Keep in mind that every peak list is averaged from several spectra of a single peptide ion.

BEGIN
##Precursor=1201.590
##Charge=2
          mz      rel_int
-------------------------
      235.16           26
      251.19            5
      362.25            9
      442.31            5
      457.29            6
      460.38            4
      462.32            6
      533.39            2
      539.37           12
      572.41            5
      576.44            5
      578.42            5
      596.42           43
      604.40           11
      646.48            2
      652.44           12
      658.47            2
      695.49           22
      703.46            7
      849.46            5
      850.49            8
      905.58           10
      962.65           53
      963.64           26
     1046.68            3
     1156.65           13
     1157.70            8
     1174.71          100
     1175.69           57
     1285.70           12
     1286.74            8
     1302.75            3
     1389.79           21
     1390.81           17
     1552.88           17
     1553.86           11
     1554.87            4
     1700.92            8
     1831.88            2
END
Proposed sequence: DFVPLMFYSQPDGPIVGSGTFK
Assignment confidence: confident
Modified residues: none
Calculated monoisotopic mass: 2401.1664 Da
Matched intensity: 85%
Residues whose order the peaks leave open: D1-V3, P4-L5, P11-D12, P14-I15, S18-K22
Peak labels: y5 = 539.37; y6 = 596.42; y7 = 695.49; y9 = 905.58; y10 = 962.65; y12 = 1174.71; y13 = 1302.75; y14 = 1389.79; y15 = 1552.88; b3 = 362.25; b5 = 572.41; b6 = 703.46; b7 = 850.49; y6-H2O = 578.42; y12-H2O = 1156.65; y13-NH3 = 1285.70; b4-NH3 = 442.31; a2 = 235.16; y10 isotope = 963.64; y12 isotope = 1175.69; y13-NH3 isotope = 1286.74; y14 isotope = 1390.81; y15 isotope = 1553.86

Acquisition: The analysed material came from Zea mays. Peptide fragmentation: HCD. Low-resolution MS/MS; allow 0.5 m/z on fragment masses.